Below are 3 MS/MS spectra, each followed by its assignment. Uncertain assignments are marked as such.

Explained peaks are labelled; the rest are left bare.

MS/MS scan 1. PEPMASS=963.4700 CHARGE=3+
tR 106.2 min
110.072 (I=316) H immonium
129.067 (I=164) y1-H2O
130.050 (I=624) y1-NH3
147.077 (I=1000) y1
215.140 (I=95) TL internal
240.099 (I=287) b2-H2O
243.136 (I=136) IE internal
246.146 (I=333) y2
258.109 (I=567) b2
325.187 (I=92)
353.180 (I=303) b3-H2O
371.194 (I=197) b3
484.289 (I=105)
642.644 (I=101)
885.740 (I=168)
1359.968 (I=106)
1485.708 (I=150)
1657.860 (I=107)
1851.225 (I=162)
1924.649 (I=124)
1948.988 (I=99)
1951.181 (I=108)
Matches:
1. EQLIEIEEHAHVIDHYLEDDTLVQ (uncertain)
Measured neutral mass: 2887.388 Da

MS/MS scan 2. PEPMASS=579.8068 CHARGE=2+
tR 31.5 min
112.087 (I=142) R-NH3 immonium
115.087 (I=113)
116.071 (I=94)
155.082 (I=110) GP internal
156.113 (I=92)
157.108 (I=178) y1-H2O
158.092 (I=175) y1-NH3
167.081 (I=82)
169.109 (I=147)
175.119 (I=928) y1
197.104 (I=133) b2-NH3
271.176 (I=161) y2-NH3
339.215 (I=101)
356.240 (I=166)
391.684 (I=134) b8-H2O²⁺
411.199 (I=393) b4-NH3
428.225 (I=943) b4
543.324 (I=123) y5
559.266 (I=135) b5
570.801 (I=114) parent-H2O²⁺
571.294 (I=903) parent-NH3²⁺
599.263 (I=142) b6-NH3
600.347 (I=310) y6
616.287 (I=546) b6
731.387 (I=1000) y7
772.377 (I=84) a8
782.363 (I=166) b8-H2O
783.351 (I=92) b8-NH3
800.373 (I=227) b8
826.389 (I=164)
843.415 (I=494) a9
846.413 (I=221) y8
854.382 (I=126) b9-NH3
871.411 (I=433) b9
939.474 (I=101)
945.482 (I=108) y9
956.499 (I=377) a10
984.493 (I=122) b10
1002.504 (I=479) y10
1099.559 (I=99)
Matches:
1. RGVDMGPSAIR (secure)
Modifications: none; Monoisotopic mass: 1157.5975 Da; Mass error: +1.3 ppm; Measured neutral mass: 1157.599 Da; Order not fixed by the main ion series: P7-S8

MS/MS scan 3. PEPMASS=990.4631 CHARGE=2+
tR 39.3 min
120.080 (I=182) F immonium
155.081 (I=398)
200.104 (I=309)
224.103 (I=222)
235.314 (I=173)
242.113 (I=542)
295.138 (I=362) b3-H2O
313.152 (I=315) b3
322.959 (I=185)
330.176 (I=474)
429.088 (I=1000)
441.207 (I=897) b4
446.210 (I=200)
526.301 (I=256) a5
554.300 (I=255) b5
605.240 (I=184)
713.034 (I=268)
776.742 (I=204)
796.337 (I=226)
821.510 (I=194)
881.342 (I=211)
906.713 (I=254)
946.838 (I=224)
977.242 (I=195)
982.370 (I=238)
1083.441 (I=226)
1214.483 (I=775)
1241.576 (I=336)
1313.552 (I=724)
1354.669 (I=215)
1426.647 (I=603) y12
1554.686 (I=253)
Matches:
1. NTPQIM[Oxidation]NTNGSYFVYSK (outside chance)
2. NTQPIM[Oxidation]NTNGSYFVYSK (outside chance)
The peaks leave doubt about the order of one residue pair.
Measured neutral mass: 1978.912 Da

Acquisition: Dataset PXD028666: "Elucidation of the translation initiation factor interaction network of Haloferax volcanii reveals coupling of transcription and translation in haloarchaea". The origin of the sample is Haloferax volcanii. Enzyme: trypsin. Measured on LTQ Orbitrap Velos (HCD).